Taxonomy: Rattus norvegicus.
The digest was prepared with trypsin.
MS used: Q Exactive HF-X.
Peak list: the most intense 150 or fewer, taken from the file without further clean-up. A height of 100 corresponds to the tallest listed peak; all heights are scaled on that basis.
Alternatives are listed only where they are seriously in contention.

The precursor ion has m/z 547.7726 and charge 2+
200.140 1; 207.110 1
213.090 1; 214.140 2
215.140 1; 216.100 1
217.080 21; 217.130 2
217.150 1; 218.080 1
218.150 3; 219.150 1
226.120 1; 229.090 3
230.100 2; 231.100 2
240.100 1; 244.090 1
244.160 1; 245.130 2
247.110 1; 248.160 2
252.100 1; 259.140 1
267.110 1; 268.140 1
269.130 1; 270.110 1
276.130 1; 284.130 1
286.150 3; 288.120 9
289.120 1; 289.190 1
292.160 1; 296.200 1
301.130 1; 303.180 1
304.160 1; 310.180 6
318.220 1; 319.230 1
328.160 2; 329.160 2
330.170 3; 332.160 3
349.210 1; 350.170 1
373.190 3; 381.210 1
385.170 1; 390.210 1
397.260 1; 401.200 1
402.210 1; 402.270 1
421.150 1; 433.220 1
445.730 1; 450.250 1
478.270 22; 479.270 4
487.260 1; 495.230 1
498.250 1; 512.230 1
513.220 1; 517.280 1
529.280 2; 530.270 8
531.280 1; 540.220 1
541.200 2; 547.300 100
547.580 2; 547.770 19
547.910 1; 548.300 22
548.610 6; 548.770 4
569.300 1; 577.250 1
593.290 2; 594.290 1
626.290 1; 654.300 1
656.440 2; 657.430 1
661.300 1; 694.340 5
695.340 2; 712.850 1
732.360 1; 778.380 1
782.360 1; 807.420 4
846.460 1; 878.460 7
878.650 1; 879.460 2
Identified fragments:
310.180 → y2
381.210 → y3
478.270 → y4
593.290 → y5
694.340 → y6
807.420 → y7
878.460 → y8
217.080 → b2
288.120 → b3
401.200 → b4
270.110 → b3-H2O
547.770 → p++
215.140 → internal-LT
332.160 → internal-PAY
385.170 → internal-TDPA
479.270 → y4 M+1
594.290 → y5 M+1
695.340 → y6 M+1
879.460 → y8 M+1
Matches:
* SEALTDPAYK - confident, 99%
Chemical formula: C48H75N11O18; Monoisotopic mass: 1093.5292 Da; Mass error: +1.4 ppm; Bond coverage: 7 of 9; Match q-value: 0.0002; Protein: Carbamoyl-phosphate synthase [ammonia], mitochondrial (Cps1, P07756); Location: 81-90; Specificity: one end was not made by the enzyme